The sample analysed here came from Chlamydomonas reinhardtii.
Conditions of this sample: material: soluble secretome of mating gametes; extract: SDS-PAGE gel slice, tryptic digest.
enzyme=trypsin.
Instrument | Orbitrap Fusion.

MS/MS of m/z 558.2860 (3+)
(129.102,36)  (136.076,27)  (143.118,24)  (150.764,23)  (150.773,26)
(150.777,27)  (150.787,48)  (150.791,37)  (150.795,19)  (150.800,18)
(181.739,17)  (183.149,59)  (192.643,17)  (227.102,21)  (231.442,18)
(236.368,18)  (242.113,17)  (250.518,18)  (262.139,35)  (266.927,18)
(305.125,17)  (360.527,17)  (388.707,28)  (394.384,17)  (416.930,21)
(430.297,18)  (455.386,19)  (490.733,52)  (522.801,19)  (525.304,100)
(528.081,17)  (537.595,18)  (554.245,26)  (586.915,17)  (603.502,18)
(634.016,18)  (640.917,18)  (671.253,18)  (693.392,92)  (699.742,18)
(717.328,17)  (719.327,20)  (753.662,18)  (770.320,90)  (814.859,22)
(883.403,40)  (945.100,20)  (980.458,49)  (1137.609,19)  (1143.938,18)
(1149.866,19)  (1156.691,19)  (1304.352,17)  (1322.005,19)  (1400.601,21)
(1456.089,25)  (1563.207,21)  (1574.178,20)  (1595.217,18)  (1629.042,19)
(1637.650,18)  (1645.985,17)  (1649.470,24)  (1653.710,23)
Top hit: GLKPEPAPLSEYEDK (prob. 90%)
Monoisotopic mass: 1671.8356 Da | Mass error: +0.4 ppm | Explained intensity: 35% | Backbone bonds with an ion: 6 of 14 | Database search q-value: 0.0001 | Neutral mass: 1671.836 Da | Stretches of unproven order: G1-E5, P6-A7, S10-E11, Y12-E13, D14-K15
Identified fragments: 262.139 -> y2+, 554.245 -> y4+, 770.320 -> y6+, 883.403 -> y7+, 980.458 -> y8+, 490.733 -> y8++, 525.304 -> b5+, 693.392 -> b7+, 129.102 -> y1-H2O+, 143.118 -> a2+, 719.327 -> internal-PLSEYE, 136.076 -> Y immonium